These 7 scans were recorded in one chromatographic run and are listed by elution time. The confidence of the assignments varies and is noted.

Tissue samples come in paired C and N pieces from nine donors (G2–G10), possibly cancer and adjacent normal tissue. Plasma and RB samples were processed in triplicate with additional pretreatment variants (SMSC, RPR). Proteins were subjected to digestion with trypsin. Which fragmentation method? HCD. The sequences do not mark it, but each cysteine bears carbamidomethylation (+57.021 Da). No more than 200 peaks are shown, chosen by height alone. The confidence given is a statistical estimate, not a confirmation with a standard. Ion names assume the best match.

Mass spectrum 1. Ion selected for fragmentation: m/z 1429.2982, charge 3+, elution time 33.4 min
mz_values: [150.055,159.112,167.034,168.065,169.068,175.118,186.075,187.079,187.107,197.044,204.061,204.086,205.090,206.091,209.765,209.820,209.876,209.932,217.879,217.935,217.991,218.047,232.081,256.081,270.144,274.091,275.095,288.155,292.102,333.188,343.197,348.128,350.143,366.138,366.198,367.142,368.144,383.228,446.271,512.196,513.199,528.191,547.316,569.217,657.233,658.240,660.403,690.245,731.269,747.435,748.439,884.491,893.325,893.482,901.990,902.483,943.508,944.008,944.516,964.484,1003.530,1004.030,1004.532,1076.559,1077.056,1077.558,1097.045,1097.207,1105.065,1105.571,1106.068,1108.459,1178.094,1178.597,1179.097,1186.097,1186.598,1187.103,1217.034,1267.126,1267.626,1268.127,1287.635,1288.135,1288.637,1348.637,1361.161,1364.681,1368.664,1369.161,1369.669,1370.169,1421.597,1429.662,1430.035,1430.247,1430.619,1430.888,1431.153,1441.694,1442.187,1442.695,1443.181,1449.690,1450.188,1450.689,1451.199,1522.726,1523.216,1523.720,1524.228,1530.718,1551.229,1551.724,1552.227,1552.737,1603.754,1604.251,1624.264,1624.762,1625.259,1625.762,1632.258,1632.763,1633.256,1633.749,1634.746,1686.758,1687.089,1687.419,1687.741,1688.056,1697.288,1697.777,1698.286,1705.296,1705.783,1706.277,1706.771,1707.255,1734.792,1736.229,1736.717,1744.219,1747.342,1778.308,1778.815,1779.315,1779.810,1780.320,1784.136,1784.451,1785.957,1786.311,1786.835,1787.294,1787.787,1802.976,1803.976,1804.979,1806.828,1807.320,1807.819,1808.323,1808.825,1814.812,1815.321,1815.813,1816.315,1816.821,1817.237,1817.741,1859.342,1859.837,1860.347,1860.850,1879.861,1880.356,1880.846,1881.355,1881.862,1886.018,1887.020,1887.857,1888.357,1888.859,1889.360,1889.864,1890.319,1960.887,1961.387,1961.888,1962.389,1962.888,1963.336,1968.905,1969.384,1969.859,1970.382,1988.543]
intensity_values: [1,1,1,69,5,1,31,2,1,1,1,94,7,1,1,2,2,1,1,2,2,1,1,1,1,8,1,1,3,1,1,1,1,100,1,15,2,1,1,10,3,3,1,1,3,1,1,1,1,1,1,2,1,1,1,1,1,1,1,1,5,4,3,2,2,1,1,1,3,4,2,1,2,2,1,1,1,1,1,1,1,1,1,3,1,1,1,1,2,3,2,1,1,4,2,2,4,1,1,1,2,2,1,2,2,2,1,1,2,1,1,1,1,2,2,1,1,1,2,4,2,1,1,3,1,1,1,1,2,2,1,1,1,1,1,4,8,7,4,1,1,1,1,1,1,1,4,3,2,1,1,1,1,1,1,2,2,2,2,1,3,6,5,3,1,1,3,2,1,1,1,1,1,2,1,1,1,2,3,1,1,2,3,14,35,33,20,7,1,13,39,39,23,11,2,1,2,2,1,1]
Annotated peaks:
ion	m/z
y5	547.316
y7	747.435
y8	884.491
b3	288.155
ox HexNAc-2H2O	168.065
ox HexNAc-H2O	186.075
ox HexNAc	204.086
ox HexHexNAc	366.138
ox HexHexNAcFuc	512.196
ox Hex2HexNAc	528.191
Y1++	1003.530
Y1+Fuc++	1076.559
Y2++	1105.065
Y2+Fuc++	1178.094
Y0	1802.976
int TLQ	343.197
ox HexNAc-2H2O iso1	169.068
ox HexNAc-H2O iso1	187.079
ox HexNAc iso1	205.090
ox HexNAc iso2	206.091
ox HexHexNAc iso1	367.142
ox HexHexNAc iso2	368.144
ox HexHexNAcFuc iso1	513.199
y7 iso1	748.439
Y1++ iso1	1004.030
Y1++ iso2	1004.532
Y1+Fuc++ iso1	1077.056
Y1+Fuc++ iso2	1077.558
Y2++ iso1	1105.571
Y2++ iso2	1106.068
Y2+Fuc++ iso1	1178.597
Y2+Fuc++ iso2	1179.097
Y0 iso1	1803.976
Y0 iso2	1804.979
Rank 1: SVTLQIYNHSLTLSAR with an N-glycan of about 2483 Da, composition not settled (confidence 90%)

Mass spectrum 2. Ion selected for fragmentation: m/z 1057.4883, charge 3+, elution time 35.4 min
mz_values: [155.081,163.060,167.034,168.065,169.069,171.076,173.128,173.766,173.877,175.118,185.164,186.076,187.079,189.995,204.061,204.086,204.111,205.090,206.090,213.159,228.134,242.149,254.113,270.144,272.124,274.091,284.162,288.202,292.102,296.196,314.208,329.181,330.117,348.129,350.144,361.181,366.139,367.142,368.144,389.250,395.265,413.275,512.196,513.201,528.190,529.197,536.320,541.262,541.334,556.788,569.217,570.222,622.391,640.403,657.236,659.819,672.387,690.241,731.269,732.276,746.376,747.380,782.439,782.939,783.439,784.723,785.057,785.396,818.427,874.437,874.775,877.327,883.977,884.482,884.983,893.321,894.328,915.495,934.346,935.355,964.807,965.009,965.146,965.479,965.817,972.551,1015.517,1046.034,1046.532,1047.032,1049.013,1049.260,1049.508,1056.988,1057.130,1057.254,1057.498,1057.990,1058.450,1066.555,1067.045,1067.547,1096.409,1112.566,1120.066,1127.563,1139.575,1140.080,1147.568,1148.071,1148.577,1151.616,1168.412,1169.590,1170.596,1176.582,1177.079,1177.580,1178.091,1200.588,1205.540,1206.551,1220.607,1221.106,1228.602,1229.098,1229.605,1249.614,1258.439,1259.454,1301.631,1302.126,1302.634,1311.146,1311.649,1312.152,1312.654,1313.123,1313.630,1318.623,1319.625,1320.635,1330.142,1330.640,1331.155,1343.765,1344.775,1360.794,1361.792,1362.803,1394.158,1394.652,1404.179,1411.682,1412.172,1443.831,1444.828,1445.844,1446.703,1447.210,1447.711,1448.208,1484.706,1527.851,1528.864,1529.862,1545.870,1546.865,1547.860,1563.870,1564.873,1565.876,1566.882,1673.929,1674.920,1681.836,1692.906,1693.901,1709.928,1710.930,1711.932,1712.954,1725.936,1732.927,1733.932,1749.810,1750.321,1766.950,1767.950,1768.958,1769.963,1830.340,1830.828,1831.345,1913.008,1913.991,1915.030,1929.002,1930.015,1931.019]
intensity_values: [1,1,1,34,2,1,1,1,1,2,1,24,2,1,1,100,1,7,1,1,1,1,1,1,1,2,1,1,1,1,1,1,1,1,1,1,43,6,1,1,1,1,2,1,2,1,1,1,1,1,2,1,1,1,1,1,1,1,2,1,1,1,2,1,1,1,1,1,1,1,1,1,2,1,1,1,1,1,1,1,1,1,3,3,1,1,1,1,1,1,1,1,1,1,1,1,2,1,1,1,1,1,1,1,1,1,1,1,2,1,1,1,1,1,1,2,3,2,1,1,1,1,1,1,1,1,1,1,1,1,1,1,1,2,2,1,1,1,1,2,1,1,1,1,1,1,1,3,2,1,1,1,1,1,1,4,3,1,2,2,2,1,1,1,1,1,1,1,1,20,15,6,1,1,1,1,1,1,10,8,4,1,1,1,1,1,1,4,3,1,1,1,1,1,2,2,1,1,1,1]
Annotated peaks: no ion series assigned
Rank 1: unknown

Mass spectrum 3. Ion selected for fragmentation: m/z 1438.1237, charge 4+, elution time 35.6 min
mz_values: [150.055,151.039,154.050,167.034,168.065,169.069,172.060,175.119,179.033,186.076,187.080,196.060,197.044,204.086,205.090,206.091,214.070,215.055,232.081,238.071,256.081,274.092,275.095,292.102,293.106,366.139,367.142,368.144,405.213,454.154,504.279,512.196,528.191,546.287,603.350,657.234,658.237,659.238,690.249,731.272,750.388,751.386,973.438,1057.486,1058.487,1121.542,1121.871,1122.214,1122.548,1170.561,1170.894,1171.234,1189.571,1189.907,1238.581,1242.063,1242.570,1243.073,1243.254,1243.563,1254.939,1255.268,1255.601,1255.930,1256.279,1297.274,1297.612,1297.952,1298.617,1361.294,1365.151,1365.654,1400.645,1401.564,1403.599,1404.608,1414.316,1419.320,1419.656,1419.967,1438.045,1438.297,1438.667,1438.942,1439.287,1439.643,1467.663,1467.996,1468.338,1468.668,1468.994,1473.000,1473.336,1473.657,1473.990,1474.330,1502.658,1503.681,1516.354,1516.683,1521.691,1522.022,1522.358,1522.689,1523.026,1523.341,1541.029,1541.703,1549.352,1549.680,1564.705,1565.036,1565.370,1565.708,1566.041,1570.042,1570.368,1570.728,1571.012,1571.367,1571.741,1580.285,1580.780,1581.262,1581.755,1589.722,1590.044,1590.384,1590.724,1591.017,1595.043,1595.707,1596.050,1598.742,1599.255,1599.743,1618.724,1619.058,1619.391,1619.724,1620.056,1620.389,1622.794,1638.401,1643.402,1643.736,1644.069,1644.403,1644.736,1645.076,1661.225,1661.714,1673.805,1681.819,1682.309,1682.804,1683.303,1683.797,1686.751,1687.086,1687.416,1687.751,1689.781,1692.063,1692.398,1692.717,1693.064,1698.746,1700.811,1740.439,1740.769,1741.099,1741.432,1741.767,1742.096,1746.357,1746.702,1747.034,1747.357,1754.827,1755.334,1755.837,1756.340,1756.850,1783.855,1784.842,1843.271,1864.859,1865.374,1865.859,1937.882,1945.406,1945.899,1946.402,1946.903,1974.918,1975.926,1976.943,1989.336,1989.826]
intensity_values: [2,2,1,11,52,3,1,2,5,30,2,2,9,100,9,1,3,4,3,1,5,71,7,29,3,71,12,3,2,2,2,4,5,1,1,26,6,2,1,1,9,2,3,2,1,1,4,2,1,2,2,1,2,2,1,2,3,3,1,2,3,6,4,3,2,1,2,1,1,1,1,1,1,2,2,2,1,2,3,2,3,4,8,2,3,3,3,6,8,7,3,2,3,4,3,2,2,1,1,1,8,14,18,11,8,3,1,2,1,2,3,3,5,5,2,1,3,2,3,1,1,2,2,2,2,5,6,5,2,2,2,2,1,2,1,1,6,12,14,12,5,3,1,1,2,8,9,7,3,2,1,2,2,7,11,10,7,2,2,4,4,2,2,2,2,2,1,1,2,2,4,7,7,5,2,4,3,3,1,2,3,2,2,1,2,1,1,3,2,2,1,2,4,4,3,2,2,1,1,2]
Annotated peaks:
ion	m/z
y7	750.388
y9	1057.486
y13	1403.599
y14	1502.658
b3	405.213
b4	504.279
b5	603.350
y17-H2O	1783.855
ox HexNAc-2H2O	168.065
ox HexNAc-H2O	186.076
ox HexNAc	204.086
ox HexHexNAc	366.139
ox HexHexNAcFuc	512.196
ox Hex2HexNAc	528.191
Y1+++	1121.542
Y3+++	1243.254
Y4+++	1297.274
Y1++	1681.819
Y1+Fuc++	1754.827
Y4++	1945.406
ox HexNAc-2H2O iso1	169.069
ox HexNAc-H2O iso1	187.080
ox HexNAc iso1	205.090
ox HexNAc iso2	206.091
ox HexHexNAc iso1	367.142
ox HexHexNAc iso2	368.144
y7 iso1	751.386
y9 iso1	1058.487
Y1+++ iso1	1121.871
Y1+++ iso2	1122.214
Y1+++ iso3	1122.548
Y4+++ iso1	1297.612
Y4+++ iso2	1297.952
y13 iso1	1404.608
Y1++ iso1	1682.309
Y1++ iso2	1682.804
Y1++ iso3	1683.303
Y1+Fuc++ iso1	1755.334
Y1+Fuc++ iso2	1755.837
Y1+Fuc++ iso3	1756.340
Y4++ iso1	1945.899
Y4++ iso2	1946.402
Y4++ iso3	1946.903
Rank 1: YIQVVYLHNNNISVVGSSDFCPPGHNTK, glycosylated (about 2588 Da of glycan, composition uncertain), taking the precursor as the M+2 isotope peak (confidence 90%)

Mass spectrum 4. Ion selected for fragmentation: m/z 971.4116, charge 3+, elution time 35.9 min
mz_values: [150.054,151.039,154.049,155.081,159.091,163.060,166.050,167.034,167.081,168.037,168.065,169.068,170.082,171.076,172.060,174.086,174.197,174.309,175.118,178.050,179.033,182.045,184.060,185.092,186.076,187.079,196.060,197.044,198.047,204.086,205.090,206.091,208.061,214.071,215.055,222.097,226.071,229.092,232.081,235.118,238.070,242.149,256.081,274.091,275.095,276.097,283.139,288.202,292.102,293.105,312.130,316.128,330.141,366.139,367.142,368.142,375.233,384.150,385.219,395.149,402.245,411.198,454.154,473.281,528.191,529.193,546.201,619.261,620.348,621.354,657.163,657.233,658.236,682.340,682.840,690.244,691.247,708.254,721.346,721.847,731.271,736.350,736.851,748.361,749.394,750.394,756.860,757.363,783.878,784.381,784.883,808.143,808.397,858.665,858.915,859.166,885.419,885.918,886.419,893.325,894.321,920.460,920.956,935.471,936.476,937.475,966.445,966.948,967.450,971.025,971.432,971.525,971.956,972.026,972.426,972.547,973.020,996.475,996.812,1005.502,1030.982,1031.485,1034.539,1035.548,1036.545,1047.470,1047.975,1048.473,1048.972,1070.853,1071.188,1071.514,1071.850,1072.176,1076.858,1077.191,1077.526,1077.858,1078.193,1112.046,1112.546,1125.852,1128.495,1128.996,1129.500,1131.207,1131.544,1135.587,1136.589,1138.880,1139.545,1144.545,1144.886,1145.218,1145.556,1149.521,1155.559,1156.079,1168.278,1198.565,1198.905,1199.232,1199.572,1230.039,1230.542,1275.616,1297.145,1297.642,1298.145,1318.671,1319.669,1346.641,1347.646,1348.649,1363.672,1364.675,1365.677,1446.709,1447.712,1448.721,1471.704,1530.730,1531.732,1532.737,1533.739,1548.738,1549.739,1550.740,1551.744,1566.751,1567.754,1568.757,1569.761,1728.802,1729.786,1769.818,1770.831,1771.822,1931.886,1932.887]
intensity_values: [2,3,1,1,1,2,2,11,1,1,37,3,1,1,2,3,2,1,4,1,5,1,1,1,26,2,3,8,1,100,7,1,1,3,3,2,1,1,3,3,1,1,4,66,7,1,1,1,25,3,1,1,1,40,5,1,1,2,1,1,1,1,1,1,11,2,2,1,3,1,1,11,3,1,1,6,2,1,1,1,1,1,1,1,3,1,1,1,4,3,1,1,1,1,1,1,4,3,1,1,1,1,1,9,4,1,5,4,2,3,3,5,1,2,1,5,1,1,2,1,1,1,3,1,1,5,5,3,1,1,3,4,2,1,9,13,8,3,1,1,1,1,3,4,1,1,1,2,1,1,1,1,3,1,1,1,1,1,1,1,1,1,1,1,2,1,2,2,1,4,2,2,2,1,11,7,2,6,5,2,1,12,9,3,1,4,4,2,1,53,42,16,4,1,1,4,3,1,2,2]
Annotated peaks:
ion	m/z
y1	175.118
y3	402.245
y4	473.281
y5	620.348
y6	749.394
y7	935.471
y8	1034.539
y9	1135.587
b2	229.092
b3-H2O	312.130
b4-H2O	411.198
ox HexNAc-2H2O	168.065
ox HexNAc-H2O	186.076
ox HexNAc	204.086
ox NeuAc-H2O	274.091
ox NeuAc	292.102
ox HexHexNAc	366.139
ox Hex2HexNAc	528.191
ox HexHexNAcNeuAc	657.233
Y1++	783.878
Y2++	885.419
Y3++	966.445
Y4++	1047.470
Y5++	1128.495
Y0	1363.672
Y1	1566.751
Y2	1769.818
Y3	1931.886
int WE	316.128
ox HexNAc-2H2O iso1	169.068
ox HexNAc-H2O iso1	187.079
ox HexNAc iso1	205.090
ox HexNAc iso2	206.091
ox NeuAc-H2O iso1	275.095
ox NeuAc-H2O iso2	276.097
ox NeuAc iso1	293.105
ox HexHexNAc iso1	367.142
ox HexHexNAc iso2	368.142
ox Hex2HexNAc iso1	529.193
y5 iso1	621.354
ox HexHexNAcNeuAc iso1	658.236
y6 iso1	750.394
Y1++ iso1	784.381
Y1++ iso2	784.883
Y2++ iso1	885.918
Y2++ iso2	886.419
y7 iso1	936.476
y7 iso2	937.475
Y3++ iso1	966.948
Y3++ iso2	967.450
y8 iso1	1035.548
y8 iso2	1036.545
Y4++ iso1	1047.975
Y4++ iso2	1048.473
Y4++ iso3	1048.972
Y5++ iso1	1128.996
Y5++ iso2	1129.500
y9 iso1	1136.589
Y0 iso1	1364.675
Y0 iso2	1365.677
Y1 iso1	1567.754
Y1 iso2	1568.757
Y1 iso3	1569.761
Y2 iso1	1770.831
Y2 iso2	1771.822
Y3 iso1	1932.887
Rank 1: N[+1548.5448]NTVWEFANIR (confidence 90%)
Backbone bonds with an ion: 8 of 10 | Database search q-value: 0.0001 | Order not shown by the fragments: N9-I10

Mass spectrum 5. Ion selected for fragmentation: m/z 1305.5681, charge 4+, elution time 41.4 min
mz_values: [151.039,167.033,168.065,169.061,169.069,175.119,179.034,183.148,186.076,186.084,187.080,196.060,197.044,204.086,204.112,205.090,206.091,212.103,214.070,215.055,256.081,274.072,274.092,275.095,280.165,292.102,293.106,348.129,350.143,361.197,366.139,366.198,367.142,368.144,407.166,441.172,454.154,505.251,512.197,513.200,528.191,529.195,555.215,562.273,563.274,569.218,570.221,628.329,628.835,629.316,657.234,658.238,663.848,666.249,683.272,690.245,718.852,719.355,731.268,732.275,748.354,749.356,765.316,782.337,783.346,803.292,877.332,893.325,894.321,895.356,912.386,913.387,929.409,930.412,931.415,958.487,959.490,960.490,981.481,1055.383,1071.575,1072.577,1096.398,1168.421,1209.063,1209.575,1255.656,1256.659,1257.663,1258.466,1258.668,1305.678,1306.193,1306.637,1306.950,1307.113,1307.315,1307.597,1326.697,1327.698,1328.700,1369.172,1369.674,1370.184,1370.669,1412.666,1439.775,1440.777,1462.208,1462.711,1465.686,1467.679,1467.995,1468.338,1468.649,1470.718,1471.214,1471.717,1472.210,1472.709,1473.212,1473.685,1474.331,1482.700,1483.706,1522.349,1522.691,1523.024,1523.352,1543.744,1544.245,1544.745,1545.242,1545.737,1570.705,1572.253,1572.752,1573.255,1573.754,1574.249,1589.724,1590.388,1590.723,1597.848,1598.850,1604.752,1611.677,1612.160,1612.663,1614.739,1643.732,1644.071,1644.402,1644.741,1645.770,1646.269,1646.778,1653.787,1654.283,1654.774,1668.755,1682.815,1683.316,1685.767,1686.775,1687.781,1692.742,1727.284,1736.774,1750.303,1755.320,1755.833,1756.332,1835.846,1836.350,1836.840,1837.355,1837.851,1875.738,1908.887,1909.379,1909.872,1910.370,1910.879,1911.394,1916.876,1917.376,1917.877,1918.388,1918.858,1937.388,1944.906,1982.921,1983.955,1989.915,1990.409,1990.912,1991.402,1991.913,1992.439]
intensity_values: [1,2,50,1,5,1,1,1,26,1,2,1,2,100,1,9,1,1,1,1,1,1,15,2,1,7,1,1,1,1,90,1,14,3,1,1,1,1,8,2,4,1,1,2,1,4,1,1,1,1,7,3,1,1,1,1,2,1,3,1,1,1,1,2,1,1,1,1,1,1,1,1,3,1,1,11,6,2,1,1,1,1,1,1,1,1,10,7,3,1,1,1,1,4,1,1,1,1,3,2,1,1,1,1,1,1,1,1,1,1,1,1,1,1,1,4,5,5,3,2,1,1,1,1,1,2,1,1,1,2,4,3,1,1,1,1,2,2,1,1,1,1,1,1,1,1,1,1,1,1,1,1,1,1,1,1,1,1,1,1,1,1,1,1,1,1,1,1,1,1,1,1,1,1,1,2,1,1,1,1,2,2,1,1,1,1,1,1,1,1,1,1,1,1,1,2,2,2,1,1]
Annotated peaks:
ion	m/z
y1	175.119
y5	562.273
y6	748.354
y8	958.487
y11	1255.656
y11++	628.329
y12	1326.697
b7	782.337
b8	929.409
b8-NH3	912.386
ox HexNAc-2H2O	168.065
ox HexNAc-H2O	186.076
ox HexNAc	204.086
ox NeuAc-H2O	274.092
ox NeuAc	292.102
ox HexHexNAc	366.139
ox Hex2HexNAc	528.191
ox HexHexNAcNeuAc	657.234
Y0++	1369.172
Y1++	1470.718
int PN	212.103
int PNND	441.172
ox HexNAc-2H2O iso1	169.069
ox HexNAc-H2O iso1	187.080
ox HexNAc iso1	205.090
ox HexNAc iso2	206.091
ox NeuAc-H2O iso1	275.095
ox NeuAc iso1	293.106
ox HexHexNAc iso1	367.142
ox HexHexNAc iso2	368.144
ox Hex2HexNAc iso1	529.195
y5 iso1	563.274
y11++ iso1	628.835
ox HexHexNAcNeuAc iso1	658.238
y6 iso1	749.356
b7 iso1	783.346
b8-NH3 iso1	913.387
b8 iso1	930.412
b8 iso2	931.415
y8 iso1	959.490
y8 iso2	960.490
y11 iso1	1256.659
y11 iso2	1257.663
y11 iso3	1258.668
y12 iso1	1327.698
y12 iso2	1328.700
Y0++ iso1	1369.674
Y0++ iso2	1370.184
Y1++ iso1	1471.214
Y1++ iso2	1471.717
Y1++ iso3	1472.210
Rank 1: NPNNDQVFPNGTLAPSIPIWGGSWR plus an N-glycan near 2482 Da; its composition is open (confidence 90%)

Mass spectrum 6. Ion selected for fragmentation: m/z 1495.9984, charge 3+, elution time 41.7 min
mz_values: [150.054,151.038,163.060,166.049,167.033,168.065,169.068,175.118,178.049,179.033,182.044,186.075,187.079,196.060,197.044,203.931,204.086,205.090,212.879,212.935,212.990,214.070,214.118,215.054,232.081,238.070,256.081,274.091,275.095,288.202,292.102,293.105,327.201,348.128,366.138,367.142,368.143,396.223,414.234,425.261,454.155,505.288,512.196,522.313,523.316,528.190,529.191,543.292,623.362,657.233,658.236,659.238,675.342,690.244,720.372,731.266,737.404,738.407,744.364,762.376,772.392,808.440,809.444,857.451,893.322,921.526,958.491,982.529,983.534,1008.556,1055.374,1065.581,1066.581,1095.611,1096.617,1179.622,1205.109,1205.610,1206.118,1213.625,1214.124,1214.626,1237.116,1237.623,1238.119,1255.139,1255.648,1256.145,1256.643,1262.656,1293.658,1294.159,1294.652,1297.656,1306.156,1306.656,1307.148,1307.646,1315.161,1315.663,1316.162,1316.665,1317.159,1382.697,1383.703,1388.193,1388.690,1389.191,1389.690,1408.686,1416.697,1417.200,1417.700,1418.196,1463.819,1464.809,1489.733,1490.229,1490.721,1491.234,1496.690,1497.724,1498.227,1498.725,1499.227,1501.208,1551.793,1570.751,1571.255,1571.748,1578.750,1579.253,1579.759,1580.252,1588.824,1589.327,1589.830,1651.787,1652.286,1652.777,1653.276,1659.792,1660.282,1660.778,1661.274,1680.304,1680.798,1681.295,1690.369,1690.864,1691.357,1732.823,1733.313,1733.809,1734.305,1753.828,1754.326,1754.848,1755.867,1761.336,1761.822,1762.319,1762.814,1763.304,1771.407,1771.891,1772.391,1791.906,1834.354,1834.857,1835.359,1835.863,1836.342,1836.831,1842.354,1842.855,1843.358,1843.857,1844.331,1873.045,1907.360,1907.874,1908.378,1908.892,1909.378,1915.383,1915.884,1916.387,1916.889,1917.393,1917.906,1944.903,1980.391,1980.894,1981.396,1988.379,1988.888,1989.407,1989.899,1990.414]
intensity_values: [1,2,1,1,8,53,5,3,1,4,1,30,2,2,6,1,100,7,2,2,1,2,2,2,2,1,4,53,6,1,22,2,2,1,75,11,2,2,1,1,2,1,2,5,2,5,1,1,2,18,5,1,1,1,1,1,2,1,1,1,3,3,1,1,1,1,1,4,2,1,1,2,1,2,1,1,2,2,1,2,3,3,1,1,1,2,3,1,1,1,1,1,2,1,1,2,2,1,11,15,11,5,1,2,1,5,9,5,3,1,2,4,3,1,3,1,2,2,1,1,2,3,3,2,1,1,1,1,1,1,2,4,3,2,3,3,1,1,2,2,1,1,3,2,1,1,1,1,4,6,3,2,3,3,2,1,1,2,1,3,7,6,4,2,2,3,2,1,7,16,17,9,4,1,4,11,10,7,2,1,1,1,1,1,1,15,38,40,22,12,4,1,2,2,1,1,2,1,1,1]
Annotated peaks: no ion series assigned
Rank 1: unknown

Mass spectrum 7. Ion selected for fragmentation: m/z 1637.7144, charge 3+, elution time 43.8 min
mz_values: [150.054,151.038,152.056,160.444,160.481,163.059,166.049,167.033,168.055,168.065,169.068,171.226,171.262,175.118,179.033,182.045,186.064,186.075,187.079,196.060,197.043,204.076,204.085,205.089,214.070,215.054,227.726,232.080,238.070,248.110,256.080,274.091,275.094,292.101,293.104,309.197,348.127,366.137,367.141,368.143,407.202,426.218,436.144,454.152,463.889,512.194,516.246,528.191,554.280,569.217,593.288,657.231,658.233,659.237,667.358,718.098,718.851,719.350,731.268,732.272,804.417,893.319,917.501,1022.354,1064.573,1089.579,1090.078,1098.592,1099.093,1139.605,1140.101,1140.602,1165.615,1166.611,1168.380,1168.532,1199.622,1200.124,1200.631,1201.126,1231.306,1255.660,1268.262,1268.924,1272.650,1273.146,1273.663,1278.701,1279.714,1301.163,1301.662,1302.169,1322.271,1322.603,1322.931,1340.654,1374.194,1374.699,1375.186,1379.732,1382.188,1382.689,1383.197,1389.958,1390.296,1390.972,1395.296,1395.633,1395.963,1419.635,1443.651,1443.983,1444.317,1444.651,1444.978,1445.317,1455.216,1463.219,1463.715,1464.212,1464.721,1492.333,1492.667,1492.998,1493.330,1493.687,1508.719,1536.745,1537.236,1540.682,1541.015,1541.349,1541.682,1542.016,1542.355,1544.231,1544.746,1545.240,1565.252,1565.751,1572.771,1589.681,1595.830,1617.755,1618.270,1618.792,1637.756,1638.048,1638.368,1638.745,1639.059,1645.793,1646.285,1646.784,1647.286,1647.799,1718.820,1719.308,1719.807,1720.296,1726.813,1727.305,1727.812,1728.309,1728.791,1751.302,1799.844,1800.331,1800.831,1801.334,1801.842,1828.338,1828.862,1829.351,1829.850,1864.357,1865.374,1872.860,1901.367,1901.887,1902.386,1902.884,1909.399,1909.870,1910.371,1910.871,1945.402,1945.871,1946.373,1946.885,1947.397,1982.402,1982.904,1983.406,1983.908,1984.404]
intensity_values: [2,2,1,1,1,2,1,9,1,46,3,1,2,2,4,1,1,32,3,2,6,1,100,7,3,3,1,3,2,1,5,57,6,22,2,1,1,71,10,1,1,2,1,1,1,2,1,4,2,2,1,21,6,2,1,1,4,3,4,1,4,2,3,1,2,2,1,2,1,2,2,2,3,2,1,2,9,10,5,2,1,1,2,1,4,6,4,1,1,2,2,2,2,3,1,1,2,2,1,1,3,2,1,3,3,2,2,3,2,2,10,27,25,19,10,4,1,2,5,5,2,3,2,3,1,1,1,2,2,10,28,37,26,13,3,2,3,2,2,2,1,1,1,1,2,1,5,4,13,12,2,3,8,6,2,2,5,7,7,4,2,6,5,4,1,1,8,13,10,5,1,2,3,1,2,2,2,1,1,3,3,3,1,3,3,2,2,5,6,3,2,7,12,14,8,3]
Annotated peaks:
ion	m/z
y1	175.118
y3	426.218
y4	554.280
y5	667.358
y6	804.417
y7	917.501
y8	1064.573
y9	1165.615
ox HexNAc-2H2O	168.065
ox HexNAc-H2O	186.075
ox HexNAc	204.085
ox NeuAc-H2O	274.091
ox NeuAc	292.101
ox HexHexNAc	366.137
ox HexHexNAcFuc	512.194
ox Hex2HexNAc	528.191
ox HexHexNAcNeuAc	657.231
Y1++	1199.622
Y1+Fuc++	1272.650
Y2++	1301.163
Y2+Fuc++	1374.194
Y3++	1382.188
Y4++	1463.219
Y5++	1544.231
ox HexNAc-2H2O iso1	169.068
ox HexNAc-H2O iso1	187.079
ox HexNAc iso1	205.089
ox NeuAc-H2O iso1	275.094
ox NeuAc iso1	293.104
ox HexHexNAc iso1	367.141
ox HexHexNAc iso2	368.143
ox HexHexNAcNeuAc iso1	658.233
ox HexHexNAcNeuAc iso2	659.237
y9 iso1	1166.611
Y1++ iso1	1200.124
Y1++ iso2	1200.631
Y1++ iso3	1201.126
Y1+Fuc++ iso1	1273.146
Y2++ iso1	1301.662
Y2++ iso2	1302.169
Y2+Fuc++ iso1	1374.699
Y3++ iso1	1382.689
Y3++ iso2	1383.197
Y4++ iso1	1463.715
Y4++ iso2	1464.212
Y4++ iso3	1464.721
Y5++ iso1	1544.746
Y5++ iso2	1545.240
Rank 1: LGSFEGLVN[+2715.9626]LTFIHLQHNR (confidence 90%)
Backbone bonds with an ion: 8 of 18 | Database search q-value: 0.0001 | Order not shown by the fragments: L1-L10, H17-N18